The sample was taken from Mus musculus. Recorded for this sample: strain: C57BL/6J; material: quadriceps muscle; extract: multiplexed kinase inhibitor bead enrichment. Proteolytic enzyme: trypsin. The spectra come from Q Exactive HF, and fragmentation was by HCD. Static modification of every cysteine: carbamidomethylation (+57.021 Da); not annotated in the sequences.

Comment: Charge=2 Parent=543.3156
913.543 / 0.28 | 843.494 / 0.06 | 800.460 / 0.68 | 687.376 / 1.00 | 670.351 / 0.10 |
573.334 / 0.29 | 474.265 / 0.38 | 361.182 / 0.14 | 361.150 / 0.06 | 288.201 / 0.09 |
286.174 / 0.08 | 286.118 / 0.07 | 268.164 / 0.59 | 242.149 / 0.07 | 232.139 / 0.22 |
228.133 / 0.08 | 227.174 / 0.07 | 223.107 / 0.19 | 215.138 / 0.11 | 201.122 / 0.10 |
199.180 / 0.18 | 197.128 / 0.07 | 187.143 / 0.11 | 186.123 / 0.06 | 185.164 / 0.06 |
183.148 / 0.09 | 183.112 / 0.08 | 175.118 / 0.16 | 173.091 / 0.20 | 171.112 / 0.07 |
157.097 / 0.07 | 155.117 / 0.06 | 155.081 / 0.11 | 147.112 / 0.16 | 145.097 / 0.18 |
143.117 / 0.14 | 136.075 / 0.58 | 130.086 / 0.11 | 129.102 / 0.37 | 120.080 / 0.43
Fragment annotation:
a2	145.097
b2-H2O	155.081
b2	173.091
y1	175.118
TL-CO internal	187.143
TL-H2O internal	197.128
LL-CO internal	199.180
TL internal	215.138
LL internal	227.174
LN internal	228.133
y2	232.139
b3-H2O	268.164
b3	286.174
y3	361.182
y4	474.265
y5	573.334
y6-NH3	670.351
y6	687.376
y7	800.460
y8	913.543
Putative peptide: ATLLNVLEGR, very high
PTMs: none | Mass error: -6.8 ppm | Bonds covered: 8 of 9 | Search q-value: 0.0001 | Source protein: Obscurin (Obscn, A2AAJ9) | Observed mass: 1084.617 Da | Residues whose order the peaks leave open: A1-T2